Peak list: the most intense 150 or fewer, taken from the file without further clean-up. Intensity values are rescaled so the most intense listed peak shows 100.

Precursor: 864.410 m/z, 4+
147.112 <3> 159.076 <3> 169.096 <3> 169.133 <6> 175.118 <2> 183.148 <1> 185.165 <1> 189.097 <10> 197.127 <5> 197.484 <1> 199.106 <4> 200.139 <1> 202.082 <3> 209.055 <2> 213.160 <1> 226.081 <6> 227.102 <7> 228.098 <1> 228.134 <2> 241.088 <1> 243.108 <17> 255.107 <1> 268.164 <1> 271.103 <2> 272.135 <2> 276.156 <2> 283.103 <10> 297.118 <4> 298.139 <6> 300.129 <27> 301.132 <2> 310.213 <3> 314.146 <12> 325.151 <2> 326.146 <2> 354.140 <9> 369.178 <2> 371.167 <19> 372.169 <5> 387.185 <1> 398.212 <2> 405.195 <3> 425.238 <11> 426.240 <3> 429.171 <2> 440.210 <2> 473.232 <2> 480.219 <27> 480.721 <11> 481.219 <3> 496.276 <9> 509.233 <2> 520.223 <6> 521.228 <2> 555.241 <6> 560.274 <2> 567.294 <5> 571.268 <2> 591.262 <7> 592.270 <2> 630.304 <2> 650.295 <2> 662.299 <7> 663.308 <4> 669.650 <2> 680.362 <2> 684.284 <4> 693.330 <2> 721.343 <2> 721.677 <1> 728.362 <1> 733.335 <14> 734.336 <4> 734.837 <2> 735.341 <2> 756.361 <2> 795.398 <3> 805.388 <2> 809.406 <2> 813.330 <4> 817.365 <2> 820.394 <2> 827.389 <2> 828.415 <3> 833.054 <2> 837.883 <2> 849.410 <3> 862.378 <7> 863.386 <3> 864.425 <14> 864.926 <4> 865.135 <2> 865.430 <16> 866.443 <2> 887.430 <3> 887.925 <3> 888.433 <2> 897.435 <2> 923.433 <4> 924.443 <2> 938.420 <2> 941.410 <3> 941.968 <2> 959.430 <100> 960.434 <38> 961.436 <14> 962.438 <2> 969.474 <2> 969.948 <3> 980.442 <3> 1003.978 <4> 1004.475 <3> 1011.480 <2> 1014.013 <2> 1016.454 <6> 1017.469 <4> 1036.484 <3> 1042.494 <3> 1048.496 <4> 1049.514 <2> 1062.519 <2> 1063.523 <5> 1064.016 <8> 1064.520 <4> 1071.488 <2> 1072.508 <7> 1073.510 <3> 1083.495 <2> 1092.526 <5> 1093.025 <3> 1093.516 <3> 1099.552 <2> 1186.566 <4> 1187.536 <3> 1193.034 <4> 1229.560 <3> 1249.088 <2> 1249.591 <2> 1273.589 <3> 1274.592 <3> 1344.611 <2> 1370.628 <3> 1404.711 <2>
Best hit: (cam)-NQAPVLDAPFANHLGNGYSASSNLPEAAADEEK, 65%; or other, 35%
Assigned peaks: 147.112 (y1) | 276.156 (y2) | 405.195 (y3) | 520.223 (y4) | 591.262 (y5) | 662.299 (y6) | 733.335 (y7) | 862.378 (y8) | 959.430 (y9) | 480.219 (y9^2) | 1072.508 (y10) | 1186.566 (y11) | 1273.589 (y12) | 300.129 (b2) | 371.167 (b3) | 567.294 (b5) | 795.398 (b7) | 887.430 (b17^2) | 387.185 (y3-H2O) | 941.410 (y9-H2O) | 1071.488 (y21-H2O^2) | 283.103 (b2-NH3) | 354.140 (b3-NH3) | 849.410 (b8-NH3) | 1003.978 (b19-NH3^2) | 272.135 (a2) | 159.076 (int(SA)) | 169.096 (int(AP)) | 169.133 (int(PV-CO)) | 185.165 (int(VL-CO)) | 197.127 (int(PV)) | 199.106 (int(PE-CO)) | 200.139 (int(NL-CO)) | 202.082 (int(SN)) | 213.160 (int(VL)) | 227.102 (int(PE)) | 228.134 (int(NL)) | 268.164 (int(APV)) | 298.139 (int(PEA)) | 310.213 (int(PVL)) | 369.178 (int(PEAA)) | 425.238 (int(PVLD)) | 440.210 (int(PEAAA)) | 496.276 (int(PVLDA)) | 555.241 (int(PEAAAD)) | 301.132 (b2+i) | 372.169 (b3+i) | 426.240 (int(PVLD)+i) | 480.721 (y9^2+i) | 481.219 (y9^2+2i) | 521.228 (y4+i) | 592.270 (y5+i) | 663.308 (y6+i) | 734.336 (y7+i) | 735.341 (y7+2i) | 863.386 (y8+i) | 887.925 (b17^2+i) | 888.433 (b17^2+2i) | 960.434 (y9+i) | 961.436 (y9+2i) | 962.438 (y9+3i) | 1004.475 (b19-NH3^2+i) | 1073.510 (y10+i) | 1274.592 (y12+i)

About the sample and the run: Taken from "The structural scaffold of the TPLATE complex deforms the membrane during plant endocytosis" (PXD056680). Sample: Arabidopsis thaliana. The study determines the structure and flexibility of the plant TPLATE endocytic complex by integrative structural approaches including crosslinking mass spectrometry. Proteins were proteolysed with trypsin.